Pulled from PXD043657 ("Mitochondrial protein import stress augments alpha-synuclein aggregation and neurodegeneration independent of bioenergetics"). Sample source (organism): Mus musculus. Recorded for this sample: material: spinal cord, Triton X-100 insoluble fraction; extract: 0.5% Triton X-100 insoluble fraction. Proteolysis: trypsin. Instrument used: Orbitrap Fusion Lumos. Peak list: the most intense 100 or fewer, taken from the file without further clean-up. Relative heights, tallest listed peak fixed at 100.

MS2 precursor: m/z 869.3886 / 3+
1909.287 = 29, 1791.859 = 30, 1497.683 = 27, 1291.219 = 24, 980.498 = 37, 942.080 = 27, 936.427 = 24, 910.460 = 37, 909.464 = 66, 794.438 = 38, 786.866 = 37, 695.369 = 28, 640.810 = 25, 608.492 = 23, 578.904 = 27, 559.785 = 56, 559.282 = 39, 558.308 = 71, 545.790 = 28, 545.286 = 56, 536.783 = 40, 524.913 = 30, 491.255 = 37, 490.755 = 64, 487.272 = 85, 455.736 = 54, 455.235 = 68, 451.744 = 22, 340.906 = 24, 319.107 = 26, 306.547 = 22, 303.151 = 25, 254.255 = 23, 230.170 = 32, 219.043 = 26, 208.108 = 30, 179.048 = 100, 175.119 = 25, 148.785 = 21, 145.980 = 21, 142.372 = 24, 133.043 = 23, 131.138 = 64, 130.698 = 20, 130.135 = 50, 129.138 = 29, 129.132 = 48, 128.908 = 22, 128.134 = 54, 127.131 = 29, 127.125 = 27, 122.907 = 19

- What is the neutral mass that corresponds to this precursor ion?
  The calculation (m/z − 1.00728) × 3 returns 2605.144 Da.

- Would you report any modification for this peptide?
  Yes, it is modified: a TMT 6/10/11-plex tag on the N-terminus and carbamidomethylation on C21.

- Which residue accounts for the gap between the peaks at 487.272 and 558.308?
  The interval measures 71.036 and matches alanine (A), residue mass 71.037.

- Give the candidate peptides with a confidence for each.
  [TMT6plex]-AADAHVDAHYYEQNEQPTGTC[Carbamidomethyl] - 99%

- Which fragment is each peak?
  y1 (179.05), b3 (487.27), b4 (558.31), b5 (695.37), b6 (794.44), b7 (909.46), b7++ (455.24), b8 (980.50), b8++ (490.76), b9++ (559.28), b10++ (640.81), b12++ (786.87), y3-H2O (319.11), imm C(cam) (133.04), tag ion (230.17), reporter ion (127.13), reporter ion (127.13), reporter ion (128.13), reporter ion (129.13), reporter ion (129.14), reporter ion (130.14), reporter ion (131.14), b7++ isotope (455.74), b8++ isotope (491.26), b7 isotope (910.46)

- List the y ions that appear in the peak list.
  y1.